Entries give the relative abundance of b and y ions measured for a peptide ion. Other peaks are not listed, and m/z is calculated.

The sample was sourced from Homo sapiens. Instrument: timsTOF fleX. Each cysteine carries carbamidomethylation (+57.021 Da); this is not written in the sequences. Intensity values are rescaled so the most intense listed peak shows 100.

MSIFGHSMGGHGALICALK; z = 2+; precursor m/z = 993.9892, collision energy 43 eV
491.265 100 y4
604.349 59 y5
673.313 50 b6
717.433 59 y6
948.407 36 b9
1142.487 86 b11
1227.634 53 y12
1314.666 63 y13
1656.744 72 b16

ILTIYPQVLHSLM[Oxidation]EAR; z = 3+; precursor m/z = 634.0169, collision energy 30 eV
430.208 42 y7++
635.318 100 y5
648.840 52 y11++
722.350 62 y6
730.372 89 y12++
786.914 64 y13++
837.438 87 y14++
859.409 42 y7
893.980 27 y15++
972.493 49 y8
1296.673 81 y11

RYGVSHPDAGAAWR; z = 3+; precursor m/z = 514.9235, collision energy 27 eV
320.172 4 b2
350.680 13 b6++
361.198 4 y2
377.193 6 b3
399.206 5 b7++
422.209 24 y8++
432.235 2 y3
456.720 12 b8++
476.262 9 b4
490.738 7 y9++
492.238 6 b9++
503.272 6 y4
520.749 6 b10++
534.255 7 y10++
556.268 15 b11++
560.294 27 y5
563.294 38 b5
591.786 4 b12++
612.299 5 y12++
631.331 54 y6
684.826 5 b13++
693.831 6 y13++
700.353 100 b6
746.358 57 y7
843.411 34 y8
912.432 6 b8
980.470 4 y9
1040.491 4 b10
1067.502 1 y10
1111.528 4 b11
1182.565 2 b12

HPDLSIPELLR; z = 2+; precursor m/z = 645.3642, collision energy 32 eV
235.119 83 b2
350.146 57 b3
401.287 29 y3
463.230 25 b4
530.330 27 y4
550.262 40 b5
627.382 44 y5
663.346 55 b6
740.466 19 y6
827.499 100 y7
889.441 24 b8
940.583 41 y8
1002.525 28 b9
1055.609 64 y9
1152.662 69 y10

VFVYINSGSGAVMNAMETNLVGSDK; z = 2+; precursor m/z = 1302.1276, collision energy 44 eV
406.193 100 y4
505.262 77 y5
736.403 82 b6
823.435 46 b7
1093.519 46 y10
1194.615 42 b12

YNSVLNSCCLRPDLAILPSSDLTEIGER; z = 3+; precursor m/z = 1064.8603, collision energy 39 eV
464.214 27 b4
474.267 100 y4
658.838 70 y12++
938.956 82 b16++
1106.532 55 y10
1203.585 12 y11
1245.112 82 b22++

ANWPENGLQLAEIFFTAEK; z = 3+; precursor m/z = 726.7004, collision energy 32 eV
372.167 48 b3
448.240 38 y4
492.755 100 y8++
528.274 67 y9++
584.816 48 y10++
595.309 56 y5
742.377 35 y6
769.326 7 b7
855.441 40 y15++
855.461 23 y7
882.410 32 b8
903.967 80 y16++
984.504 7 y8
1010.469 55 b9
1055.541 81 y9
1123.553 24 b10
1168.625 30 y10

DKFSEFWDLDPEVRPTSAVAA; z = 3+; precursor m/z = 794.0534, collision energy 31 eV
331.198 24 y4
478.230 27 b4
549.301 69 y11++
606.815 25 y12++
607.272 38 b5
616.330 39 y7
642.283 14 b10++
690.809 29 b11++
754.341 9 b6
772.431 26 y8
871.500 23 y9
882.915 35 b14++
940.420 22 b7
1025.481 27 b17++
1055.447 24 b8
1061.000 89 b18++
1097.595 21 y11
1110.534 100 b19++
1146.053 58 b20++
1168.531 9 b9
1212.622 18 y12
1283.558 10 b10

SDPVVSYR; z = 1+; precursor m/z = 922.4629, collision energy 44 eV
399.187 25 b4
425.214 5 y3
498.256 35 b5
585.288 16 b6
720.404 100 y6
835.431 21 y7

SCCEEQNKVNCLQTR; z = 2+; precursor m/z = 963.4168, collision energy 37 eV
404.225 96 y3
517.309 41 y4
666.186 100 b5
677.340 82 y5
791.383 61 y6
794.244 19 b6
890.451 10 y7
908.287 69 b7
1018.546 30 y8
1132.589 9 y9
1135.451 10 b9

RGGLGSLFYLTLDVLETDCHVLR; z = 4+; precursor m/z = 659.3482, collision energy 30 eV
288.203 23 y2
384.235 32 b4
387.271 53 y3
441.257 18 b5
450.721 43 y7++
476.256 40 b9++
515.243 33 y8++
524.330 37 y4
528.289 39 b6
532.798 27 b10++
571.785 29 y9++
583.322 41 b11++
621.319 86 y10++
641.373 74 b7
678.832 83 y11++
684.361 37 y5
735.375 48 y12++
785.898 74 y13++
788.441 100 b8
799.388 34 y6
842.440 25 y14++
900.436 38 y7
923.972 61 y15++
951.505 43 b9
997.506 33 y16++
1029.478 32 y8
1064.589 22 b10
1142.562 21 y9
1241.631 24 y10
1356.658 21 y11